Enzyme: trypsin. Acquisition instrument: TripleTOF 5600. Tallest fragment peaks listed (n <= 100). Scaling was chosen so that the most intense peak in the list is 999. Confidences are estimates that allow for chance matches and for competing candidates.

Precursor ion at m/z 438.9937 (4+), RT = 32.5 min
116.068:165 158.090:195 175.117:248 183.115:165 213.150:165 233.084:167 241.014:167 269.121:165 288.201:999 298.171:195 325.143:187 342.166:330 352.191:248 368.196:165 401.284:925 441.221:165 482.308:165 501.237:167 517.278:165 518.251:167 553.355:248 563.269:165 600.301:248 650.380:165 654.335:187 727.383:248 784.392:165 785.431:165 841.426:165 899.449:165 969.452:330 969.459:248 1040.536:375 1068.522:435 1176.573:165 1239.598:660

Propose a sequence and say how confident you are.
1. GFHVERDQVGNILIR, probability 0.99

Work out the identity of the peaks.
{"y1+": 175.117, "y2+": 288.201, "y3+": 401.284, "b4+": 441.221, "b8+": 969.452, "b9+": 1068.522, "b10++": 563.269, "b11+": 1239.598, "y1-NH3+": 158.090}

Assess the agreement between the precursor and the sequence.
The mass error is +1.5 ppm, as the calculated m/z is 438.9931.